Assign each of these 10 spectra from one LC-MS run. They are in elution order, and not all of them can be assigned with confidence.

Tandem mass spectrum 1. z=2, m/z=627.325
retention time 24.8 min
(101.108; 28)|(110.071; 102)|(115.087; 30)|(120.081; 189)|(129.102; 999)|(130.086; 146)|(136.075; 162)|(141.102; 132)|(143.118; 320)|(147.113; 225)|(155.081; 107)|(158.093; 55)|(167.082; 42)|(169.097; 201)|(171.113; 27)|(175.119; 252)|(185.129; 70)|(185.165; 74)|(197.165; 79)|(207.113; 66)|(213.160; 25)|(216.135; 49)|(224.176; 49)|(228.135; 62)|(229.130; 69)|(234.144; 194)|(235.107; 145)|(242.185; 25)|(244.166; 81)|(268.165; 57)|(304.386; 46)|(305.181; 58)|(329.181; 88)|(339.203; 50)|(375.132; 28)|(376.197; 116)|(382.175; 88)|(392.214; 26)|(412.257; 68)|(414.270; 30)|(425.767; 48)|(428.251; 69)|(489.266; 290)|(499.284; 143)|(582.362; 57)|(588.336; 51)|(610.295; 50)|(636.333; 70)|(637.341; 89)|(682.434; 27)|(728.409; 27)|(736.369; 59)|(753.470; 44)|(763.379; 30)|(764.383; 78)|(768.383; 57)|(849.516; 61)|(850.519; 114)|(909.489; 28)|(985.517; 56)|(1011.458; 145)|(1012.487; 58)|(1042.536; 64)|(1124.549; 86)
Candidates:
1) KLNEMFPSASK picked at isotope +2	0.98
Intensity explained: 41%; Bonds covered: 7 of 10; Observed mass: 1252.635 Da (M+2 peak)
Labelled peaks: 129.102 -> y1-H2O; 489.266 -> y5; 147.113 -> y1; 234.144 -> y2; 120.081 -> F immonium; 130.086 -> y1-NH3; 637.341 -> y6 iso1; 764.383 -> b6 iso1; 636.333 -> y6; 305.181 -> y3; 339.203 -> b3-NH3; 216.135 -> y2-H2O; 224.176 -> b2-H2O; 763.379 -> b6; 375.132 -> int. NEM; 101.108 -> a1; 392.214 -> y4; 242.185 -> b2

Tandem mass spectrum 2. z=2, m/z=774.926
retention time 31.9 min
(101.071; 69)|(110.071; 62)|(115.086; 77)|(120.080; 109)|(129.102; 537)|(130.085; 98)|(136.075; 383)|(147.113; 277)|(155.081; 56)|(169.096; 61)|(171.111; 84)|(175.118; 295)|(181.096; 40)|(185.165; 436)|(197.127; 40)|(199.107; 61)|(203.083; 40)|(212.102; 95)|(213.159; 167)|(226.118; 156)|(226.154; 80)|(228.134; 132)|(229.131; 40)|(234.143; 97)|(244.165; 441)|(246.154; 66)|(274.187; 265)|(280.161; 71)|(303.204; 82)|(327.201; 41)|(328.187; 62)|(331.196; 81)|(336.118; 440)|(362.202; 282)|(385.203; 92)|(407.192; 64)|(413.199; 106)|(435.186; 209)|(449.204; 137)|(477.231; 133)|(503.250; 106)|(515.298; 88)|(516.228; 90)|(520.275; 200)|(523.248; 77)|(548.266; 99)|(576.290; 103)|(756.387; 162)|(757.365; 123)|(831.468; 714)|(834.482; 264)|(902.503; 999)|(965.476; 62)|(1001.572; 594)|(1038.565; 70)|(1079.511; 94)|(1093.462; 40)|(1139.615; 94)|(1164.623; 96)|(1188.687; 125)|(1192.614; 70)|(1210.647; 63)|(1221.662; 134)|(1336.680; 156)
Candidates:
1) LVDGYVAGGTAVTVAR	0.99
Intensity explained: 51%; Bonds covered: 8 of 15; Observed mass: 1547.837 Da
Labelled peaks: 902.503 -> y10; 831.468 -> y9; 1001.572 -> y11; 336.118 -> int. DGY; 185.165 -> a2; 136.075 -> Y immonium; 175.118 -> y1; 435.186 -> int. VDGY; 520.275 -> a5; 213.159 -> b2; 1336.680 -> y14; 1221.662 -> y13; 228.134 -> int. VAG; 548.266 -> b5; 1164.623 -> y12; 385.203 -> b4; 171.111 -> int. VA; 246.154 -> y2; 328.187 -> b3; 229.131 -> y2-NH3

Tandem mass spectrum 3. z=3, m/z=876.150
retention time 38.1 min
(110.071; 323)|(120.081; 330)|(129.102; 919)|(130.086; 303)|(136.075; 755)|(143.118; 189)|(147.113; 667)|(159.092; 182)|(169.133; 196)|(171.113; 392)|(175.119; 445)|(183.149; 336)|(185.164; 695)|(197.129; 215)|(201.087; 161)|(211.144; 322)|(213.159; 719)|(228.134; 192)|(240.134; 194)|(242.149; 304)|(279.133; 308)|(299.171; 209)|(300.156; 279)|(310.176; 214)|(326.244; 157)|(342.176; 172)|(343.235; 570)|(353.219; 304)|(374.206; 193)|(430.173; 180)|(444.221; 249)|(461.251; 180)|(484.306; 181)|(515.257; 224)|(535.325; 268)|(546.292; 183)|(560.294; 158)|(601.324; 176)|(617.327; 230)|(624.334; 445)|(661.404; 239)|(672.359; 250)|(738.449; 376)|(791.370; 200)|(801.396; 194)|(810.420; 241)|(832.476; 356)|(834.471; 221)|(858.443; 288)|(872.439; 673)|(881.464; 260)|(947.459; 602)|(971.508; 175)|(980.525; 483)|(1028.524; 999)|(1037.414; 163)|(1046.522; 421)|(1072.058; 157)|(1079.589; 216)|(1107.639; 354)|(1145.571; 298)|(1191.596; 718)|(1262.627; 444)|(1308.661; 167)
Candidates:
1) VIISAPPKDSVPIYVVGVNHTEYK picked at isotope +1	0.90
Intensity explained: 43%; Bonds covered: 10 of 23; Observed mass: 2625.428 Da (M+1 peak)
Labelled peaks: 1028.524 -> y9-H2O; 129.102 -> y1-H2O; 136.075 -> Y immonium; 213.159 -> b2; 185.164 -> a2; 872.439 -> y7-H2O; 147.113 -> y1; 947.459 -> y8; 624.334 -> int. PPKDSV; 1046.522 -> y9; 1107.639 -> b11; 110.071 -> H immonium; 130.086 -> y1-NH3; 515.257 -> y9-NH3²⁺; 310.176 -> y2; 791.370 -> y6; 374.206 -> int. PIY; 484.306 -> b5; 1308.661 -> y11; 326.244 -> b3

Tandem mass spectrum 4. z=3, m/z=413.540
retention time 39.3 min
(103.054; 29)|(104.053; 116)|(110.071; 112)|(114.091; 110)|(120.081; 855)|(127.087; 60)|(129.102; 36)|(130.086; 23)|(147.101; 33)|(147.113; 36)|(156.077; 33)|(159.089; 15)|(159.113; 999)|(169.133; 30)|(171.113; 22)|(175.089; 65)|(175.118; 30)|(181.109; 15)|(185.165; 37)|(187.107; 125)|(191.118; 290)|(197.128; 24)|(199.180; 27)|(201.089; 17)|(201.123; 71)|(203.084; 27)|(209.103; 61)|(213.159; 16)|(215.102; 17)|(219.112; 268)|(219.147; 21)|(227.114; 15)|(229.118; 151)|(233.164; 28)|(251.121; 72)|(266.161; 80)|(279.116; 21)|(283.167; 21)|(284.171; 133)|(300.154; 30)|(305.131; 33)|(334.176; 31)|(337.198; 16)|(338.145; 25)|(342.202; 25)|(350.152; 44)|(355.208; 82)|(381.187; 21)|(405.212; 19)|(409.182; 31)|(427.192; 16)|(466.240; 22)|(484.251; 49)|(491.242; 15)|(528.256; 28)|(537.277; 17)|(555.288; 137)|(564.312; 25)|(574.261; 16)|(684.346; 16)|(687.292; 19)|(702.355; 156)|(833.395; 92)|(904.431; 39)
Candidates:
1) SVFAMFAEAHK picked at isotope +1	0.99
Intensity explained: 80%; Bonds covered: 9 of 10; Observed mass: 1237.598 Da (M+1 peak)
Labelled peaks: 159.113 -> a2; 120.081 -> F immonium; 191.118 -> int. FA-CO; 219.112 -> int. FA; 702.355 -> y6; 555.288 -> y5; 284.171 -> y2; 187.107 -> b2; 104.053 -> M immonium; 110.071 -> H immonium; 833.395 -> y7; 355.208 -> y3; 266.161 -> y2-H2O; 251.121 -> int. MF-CO; 175.089 -> int. AM-CO; 209.103 -> int. AH; 484.251 -> y4; 350.152 -> int. FAM; 904.431 -> y8; 129.102 -> y1-H2O; 147.113 -> y1; 409.182 -> int. AEAH; 334.176 -> b3; 203.084 -> int. AM; 338.145 -> int. EAH; 130.086 -> y1-NH3; 466.240 -> y4-H2O; 279.116 -> int. MF; 405.212 -> b4; 537.277 -> y5-H2O; 684.346 -> y6-H2O; 337.198 -> y3-H2O; 181.109 -> int. AH-CO

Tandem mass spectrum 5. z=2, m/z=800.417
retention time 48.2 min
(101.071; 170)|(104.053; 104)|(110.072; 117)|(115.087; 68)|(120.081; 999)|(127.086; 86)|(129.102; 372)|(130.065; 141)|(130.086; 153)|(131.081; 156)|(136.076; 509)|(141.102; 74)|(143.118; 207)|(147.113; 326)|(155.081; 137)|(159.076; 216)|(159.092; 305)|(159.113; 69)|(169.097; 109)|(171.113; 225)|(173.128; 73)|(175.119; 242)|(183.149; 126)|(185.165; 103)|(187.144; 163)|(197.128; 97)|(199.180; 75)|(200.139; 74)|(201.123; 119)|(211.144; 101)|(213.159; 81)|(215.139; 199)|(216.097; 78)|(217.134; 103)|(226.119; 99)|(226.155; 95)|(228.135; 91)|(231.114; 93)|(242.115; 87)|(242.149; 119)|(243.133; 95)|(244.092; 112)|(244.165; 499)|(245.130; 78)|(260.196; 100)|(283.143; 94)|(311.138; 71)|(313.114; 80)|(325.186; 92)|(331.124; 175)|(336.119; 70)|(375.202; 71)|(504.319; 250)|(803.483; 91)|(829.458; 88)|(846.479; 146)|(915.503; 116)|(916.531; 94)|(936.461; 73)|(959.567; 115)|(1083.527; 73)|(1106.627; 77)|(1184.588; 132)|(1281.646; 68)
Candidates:
1) SAGDYFLGK(carb)NFLPK	0.90
Intensity explained: 56%; Bonds covered: 9 of 13; Observed mass: 1598.819 Da
Labelled peaks: 120.081 -> F immonium; 136.076 -> Y immonium; 244.165 -> y2; 129.102 -> y1-H2O; 147.113 -> y1; 504.319 -> y4; 171.113 -> int. LG; 159.076 -> b2; 143.118 -> int. LG-CO; 331.124 -> b4; 131.081 -> a2; 130.086 -> y1-NH3; 846.479 -> y7; 183.149 -> int. LP-CO; 959.567 -> y8; 244.092 -> int. AGD; 211.144 -> int. LP; 226.155 -> y2-H2O; 283.143 -> int. YF-CO; 829.458 -> y7-NH3; 313.114 -> b4-H2O; 216.097 -> b3; 1106.627 -> y9; 311.138 -> int. YF; 375.202 -> int. NFL; 336.119 -> int. GDY

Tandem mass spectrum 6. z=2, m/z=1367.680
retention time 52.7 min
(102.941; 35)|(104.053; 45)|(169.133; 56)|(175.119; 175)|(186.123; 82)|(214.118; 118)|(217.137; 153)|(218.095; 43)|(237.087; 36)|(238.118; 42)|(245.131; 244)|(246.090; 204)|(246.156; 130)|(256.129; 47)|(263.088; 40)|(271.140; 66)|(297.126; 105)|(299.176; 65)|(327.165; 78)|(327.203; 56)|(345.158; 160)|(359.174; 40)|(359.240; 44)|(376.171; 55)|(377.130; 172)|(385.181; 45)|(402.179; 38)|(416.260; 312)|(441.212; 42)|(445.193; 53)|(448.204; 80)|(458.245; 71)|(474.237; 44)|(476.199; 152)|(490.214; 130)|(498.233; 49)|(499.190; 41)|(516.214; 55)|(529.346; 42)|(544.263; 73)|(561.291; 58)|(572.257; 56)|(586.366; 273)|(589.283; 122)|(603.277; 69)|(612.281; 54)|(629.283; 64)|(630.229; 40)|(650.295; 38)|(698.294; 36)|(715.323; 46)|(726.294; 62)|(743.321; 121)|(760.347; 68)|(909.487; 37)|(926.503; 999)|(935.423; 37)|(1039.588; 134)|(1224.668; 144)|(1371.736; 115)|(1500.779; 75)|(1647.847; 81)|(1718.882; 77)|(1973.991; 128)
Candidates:
1) IMMNVGNPSAAFEFGQIPNEGIGLAR picked at isotope +1	0.99
Intensity explained: 81%; Bonds covered: 18 of 25; Observed mass: 2733.345 Da (M+1 peak)
Labelled peaks: 926.503 -> y9; 416.260 -> y4; 586.366 -> y6; 245.131 -> b2; 246.090 -> int. MN; 175.119 -> y1; 377.130 -> int. MMN; 345.158 -> int. MNV; 217.137 -> a2; 476.199 -> int. MMNV; 1224.668 -> y12; 1039.588 -> y10; 246.156 -> y2; 490.214 -> b4; 1973.991 -> y19; 589.283 -> b5; 743.321 -> b7-NH3; 214.118 -> int. NV; 1371.736 -> y13; 186.123 -> int. NV-CO; 1647.847 -> y15; 327.165 -> int. PSAA; 1718.882 -> y16; 1500.779 -> y14; 603.277 -> int. PSAAFE; 760.347 -> b7; 271.140 -> int. NVG; 629.283 -> b6-NH3; 561.291 -> a5; 572.257 -> b5-NH3; 376.171 -> b3; 256.129 -> int. PSA; 104.053 -> M immonium; 385.181 -> int. NVGN; 474.237 -> int. PSAAF; 359.240 -> y3; 218.095 -> int. MN-CO; 238.118 -> int. PSA-H2O; 529.346 -> y5; 263.088 -> int. MM; 402.179 -> int. MNVG

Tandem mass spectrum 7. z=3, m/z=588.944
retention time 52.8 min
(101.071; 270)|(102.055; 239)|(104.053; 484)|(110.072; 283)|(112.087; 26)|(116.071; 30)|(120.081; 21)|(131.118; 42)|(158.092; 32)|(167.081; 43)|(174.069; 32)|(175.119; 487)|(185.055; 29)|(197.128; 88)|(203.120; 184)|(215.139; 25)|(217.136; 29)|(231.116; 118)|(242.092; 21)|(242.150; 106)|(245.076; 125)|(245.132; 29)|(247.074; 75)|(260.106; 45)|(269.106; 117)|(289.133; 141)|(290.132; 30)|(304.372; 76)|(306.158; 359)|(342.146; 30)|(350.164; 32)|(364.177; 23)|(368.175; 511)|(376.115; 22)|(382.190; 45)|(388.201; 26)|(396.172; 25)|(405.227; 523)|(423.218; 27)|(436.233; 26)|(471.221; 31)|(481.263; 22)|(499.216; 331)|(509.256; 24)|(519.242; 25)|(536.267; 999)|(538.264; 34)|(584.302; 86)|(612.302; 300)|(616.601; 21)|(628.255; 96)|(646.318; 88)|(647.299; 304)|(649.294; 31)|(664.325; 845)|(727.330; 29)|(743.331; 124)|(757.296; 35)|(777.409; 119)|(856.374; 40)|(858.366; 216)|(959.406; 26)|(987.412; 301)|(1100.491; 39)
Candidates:
1) MVHMLMDELQMVMR picked at isotope +1	0.99
Intensity explained: 87%; Bonds covered: 11 of 13; Observed mass: 1763.810 Da (M+1 peak)
Labelled peaks: 536.267 -> y4; 664.325 -> y5; 405.227 -> y3; 368.175 -> b3; 175.119 -> y1; 104.053 -> M immonium; 306.158 -> y2; 499.216 -> b4; 647.299 -> y5-NH3; 987.412 -> b8; 612.302 -> b5; 110.072 -> H immonium; 101.071 -> Q immonium; 102.055 -> E immonium; 858.366 -> b7; 203.120 -> y3²⁺; 289.133 -> y2-NH3; 245.076 -> int. DE; 777.409 -> y6; 231.116 -> b2; 269.106 -> int. HM; 242.150 -> int. LQ; 584.302 -> a5; 247.074 -> int. MD; 382.190 -> int. HML; 260.106 -> int. QM; 1100.491 -> b9; 158.092 -> y1-NH3; 350.164 -> b3-H2O; 471.221 -> a4; 245.132 -> int. ML; 217.136 -> int. ML-CO; 388.201 -> y3-NH3; 112.087 -> R-NH3 immonium; 519.242 -> y4-NH3; 376.115 -> int. MDE

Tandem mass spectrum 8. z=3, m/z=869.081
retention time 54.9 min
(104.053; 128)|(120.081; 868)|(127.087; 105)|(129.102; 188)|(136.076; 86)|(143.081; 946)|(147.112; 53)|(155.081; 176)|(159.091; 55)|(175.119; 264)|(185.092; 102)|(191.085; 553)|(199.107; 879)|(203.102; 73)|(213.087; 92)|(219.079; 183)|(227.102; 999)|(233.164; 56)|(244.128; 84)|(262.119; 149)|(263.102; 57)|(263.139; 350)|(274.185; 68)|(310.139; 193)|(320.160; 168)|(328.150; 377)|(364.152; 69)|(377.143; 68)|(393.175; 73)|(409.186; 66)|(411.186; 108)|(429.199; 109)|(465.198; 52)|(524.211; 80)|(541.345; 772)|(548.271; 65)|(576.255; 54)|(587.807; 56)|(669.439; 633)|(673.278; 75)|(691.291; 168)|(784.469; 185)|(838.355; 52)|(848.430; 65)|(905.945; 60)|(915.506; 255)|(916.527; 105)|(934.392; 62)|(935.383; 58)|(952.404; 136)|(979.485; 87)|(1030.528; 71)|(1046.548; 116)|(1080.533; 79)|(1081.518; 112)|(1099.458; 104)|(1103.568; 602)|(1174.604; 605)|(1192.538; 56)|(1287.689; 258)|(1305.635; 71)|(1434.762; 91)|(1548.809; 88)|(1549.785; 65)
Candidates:
1) SMPETTFDFNFLAGMMDKPGLVR picked at isotope +1	0.99
Intensity explained: 75%; Bonds covered: 17 of 22; Observed mass: 2604.221 Da (M+1 peak)
Labelled peaks: 227.102 -> int. PE; 199.107 -> int. PE-CO; 120.081 -> F immonium; 541.345 -> y5; 669.439 -> y6; 1174.604 -> y11; 1103.568 -> y10; 191.085 -> a2; 328.150 -> int. PET; 175.119 -> y1; 1287.689 -> y12; 915.506 -> y8; 310.139 -> int. PET-H2O; 784.469 -> y7; 219.079 -> b2; 155.081 -> int. PG; 691.291 -> int. PETTFD; 262.119 -> int. FN; 104.053 -> M immonium; 1046.548 -> y9; 429.199 -> int. PETT; 127.087 -> int. PG-CO; 185.092 -> int. TT-H2O; 1434.762 -> y13; 1548.809 -> y14; 979.485 -> y17²⁺; 244.128 -> int. DK; 524.211 -> int. FDFN; 1080.533 -> y19²⁺; 203.102 -> int. TT; 364.152 -> int. TFD; 274.185 -> y2; 377.143 -> int. DFN; 409.186 -> int. FNF; 848.430 -> y15²⁺; 905.945 -> y16²⁺; 263.102 -> int. FD; 587.807 -> y11²⁺; 465.198 -> int. TTFD

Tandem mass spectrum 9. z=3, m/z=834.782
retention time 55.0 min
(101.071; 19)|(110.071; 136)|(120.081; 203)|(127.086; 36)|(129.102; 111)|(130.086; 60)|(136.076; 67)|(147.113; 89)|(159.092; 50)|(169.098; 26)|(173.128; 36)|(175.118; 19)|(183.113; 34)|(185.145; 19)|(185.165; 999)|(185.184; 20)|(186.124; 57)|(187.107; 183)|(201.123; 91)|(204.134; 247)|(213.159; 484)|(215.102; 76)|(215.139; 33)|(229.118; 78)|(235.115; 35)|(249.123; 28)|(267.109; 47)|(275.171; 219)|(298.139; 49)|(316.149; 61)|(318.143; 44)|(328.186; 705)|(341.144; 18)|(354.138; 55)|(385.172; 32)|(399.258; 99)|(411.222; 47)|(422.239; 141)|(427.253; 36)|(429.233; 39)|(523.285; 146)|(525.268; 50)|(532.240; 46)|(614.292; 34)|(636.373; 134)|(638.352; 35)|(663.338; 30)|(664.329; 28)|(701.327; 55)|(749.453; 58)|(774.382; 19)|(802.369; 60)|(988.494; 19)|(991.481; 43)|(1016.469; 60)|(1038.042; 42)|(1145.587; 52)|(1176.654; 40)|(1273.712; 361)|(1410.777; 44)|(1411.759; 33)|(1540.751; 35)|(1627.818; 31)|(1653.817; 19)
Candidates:
1) VLDVTSFLSQ(deam)HPGGELAILTFAGK picked at isotope +1	0.90
Intensity explained: 84%; Bonds covered: 13 of 23; Observed mass: 2501.324 Da (M+1 peak)
Labelled peaks: 185.165 -> a2; 328.186 -> b3; 213.159 -> b2; 1273.712 -> y13; 204.134 -> y2; 275.171 -> y3; 120.081 -> F immonium; 187.107 -> y2-NH3; 523.285 -> y5; 422.239 -> y4; 110.071 -> H immonium; 636.373 -> y6; 129.102 -> y1-H2O; 399.258 -> a4; 201.123 -> int. VT; 147.113 -> y1; 229.118 -> int. LD; 215.102 -> int. DV; 316.149 -> int. DVT; 130.086 -> y1-NH3; 749.453 -> y7; 186.124 -> y2-H2O; 354.138 -> int. SQ(deam)H; 525.268 -> int. PGGELA; 298.139 -> int. DVT-H2O; 267.109 -> int. Q(deam)H; 1410.777 -> y14; 1038.042 -> y20²⁺; 1176.654 -> y12; 429.233 -> int. LDVT; 173.128 -> int. VT-CO; 427.253 -> b4; 183.113 -> int. VT-H2O; 215.139 -> int. LT; 663.338 -> b12²⁺; 249.123 -> int. TF; 341.144 -> int. PGGE

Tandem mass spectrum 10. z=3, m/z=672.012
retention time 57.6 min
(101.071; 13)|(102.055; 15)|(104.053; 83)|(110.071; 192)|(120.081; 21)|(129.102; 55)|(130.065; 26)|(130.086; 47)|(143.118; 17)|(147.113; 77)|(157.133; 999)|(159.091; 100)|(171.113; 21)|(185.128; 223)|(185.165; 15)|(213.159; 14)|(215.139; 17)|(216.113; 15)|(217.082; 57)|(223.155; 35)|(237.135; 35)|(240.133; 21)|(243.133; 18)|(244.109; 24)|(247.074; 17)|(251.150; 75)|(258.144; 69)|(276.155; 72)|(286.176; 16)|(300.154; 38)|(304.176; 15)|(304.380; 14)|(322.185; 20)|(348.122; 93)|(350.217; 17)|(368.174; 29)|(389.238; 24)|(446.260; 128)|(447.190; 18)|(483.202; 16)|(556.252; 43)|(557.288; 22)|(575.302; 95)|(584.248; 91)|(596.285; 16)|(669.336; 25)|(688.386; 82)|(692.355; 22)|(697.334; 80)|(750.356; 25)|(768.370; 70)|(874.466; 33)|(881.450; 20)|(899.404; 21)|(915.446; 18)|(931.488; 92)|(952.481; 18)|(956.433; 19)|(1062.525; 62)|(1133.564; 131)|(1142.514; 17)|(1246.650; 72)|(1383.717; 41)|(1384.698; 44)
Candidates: no confident match
Observed mass: 2013.014 Da

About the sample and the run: Species: Prorocentrum donghaiense. For digestion, trypsin was used. Fragment spectra were generated by HCD and measured on Q Exactive HF.